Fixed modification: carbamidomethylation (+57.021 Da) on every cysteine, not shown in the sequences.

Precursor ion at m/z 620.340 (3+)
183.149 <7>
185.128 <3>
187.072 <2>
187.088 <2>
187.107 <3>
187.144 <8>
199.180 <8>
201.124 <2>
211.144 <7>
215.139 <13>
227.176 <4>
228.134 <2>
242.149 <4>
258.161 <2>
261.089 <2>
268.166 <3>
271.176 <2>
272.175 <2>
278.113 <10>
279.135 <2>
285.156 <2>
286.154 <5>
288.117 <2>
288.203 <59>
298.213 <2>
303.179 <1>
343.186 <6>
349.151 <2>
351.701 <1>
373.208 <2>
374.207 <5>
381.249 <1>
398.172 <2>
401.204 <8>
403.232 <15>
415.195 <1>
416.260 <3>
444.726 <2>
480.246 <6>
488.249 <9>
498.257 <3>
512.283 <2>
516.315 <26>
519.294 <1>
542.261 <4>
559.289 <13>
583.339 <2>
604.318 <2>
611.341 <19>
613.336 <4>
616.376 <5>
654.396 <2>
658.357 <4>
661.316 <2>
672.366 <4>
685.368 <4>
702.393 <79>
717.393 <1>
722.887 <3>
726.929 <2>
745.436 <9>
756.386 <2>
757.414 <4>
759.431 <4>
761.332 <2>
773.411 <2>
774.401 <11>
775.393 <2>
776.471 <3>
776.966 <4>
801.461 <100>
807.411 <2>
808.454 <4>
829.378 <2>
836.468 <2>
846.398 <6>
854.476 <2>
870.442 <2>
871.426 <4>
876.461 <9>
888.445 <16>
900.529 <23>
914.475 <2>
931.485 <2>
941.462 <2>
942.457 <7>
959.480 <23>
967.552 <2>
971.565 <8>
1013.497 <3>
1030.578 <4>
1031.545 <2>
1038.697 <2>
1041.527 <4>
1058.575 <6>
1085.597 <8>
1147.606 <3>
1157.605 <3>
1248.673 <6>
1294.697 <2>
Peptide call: ITGEPLYNAVVWLDLR [very likely]; LTGEPLYNAVVWLDLR [long shot]
The I/L forms fit the peaks equally well.
Calculated mass: 1857.9989 Da; Share of listed intensity explained: 75%; Bonds covered: 12 of 15
Fragment annotation for the leading candidate: 288.203 -> y2, 403.232 -> y3, 516.315 -> y4, 702.393 -> y5, 351.701 -> y5^2, 801.461 -> y6, 900.529 -> y7, 971.565 -> y8, 1248.673 -> y10, 215.139 -> b2, 401.204 -> b4, 498.257 -> b5, 611.341 -> b6, 774.401 -> b7, 888.445 -> b8, 959.480 -> b9, 271.176 -> y2-NH3, 685.368 -> y5-NH3, 343.186 -> y5-NH3^2, 480.246 -> b5-H2O, 756.386 -> b7-H2O, 870.442 -> b8-H2O, 871.426 -> b8-NH3, 941.462 -> b9-H2O, 942.457 -> b9-NH3, 1041.527 -> b10-NH3, 187.144 -> a2, 373.208 -> a4, 931.485 -> a9, 183.149 -> int PL-CO, 187.072 -> int GE, 211.144 -> int PL, 258.161 -> int VW-CO, 278.113 -> int YN, 285.156 -> int NAV, 286.154 -> int VW, 288.117 -> int TGE, 349.151 -> int YNA, 374.207 -> int PLY, 415.195 -> int WLD, 488.249 -> int PLYN, 559.289 -> int PLYNA, 658.357 -> int PLYNAV

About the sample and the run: Material from Homo sapiens was analysed. Experimental condition: run type: fraction series; material: cell lysate tryptic digest; method: 2D SCX-RP UHPLC-MS/MS, long gradients; fraction: SCX 50 mM salt step. Proteolysis was carried out with trypsin. The method of fragmentation was HCD.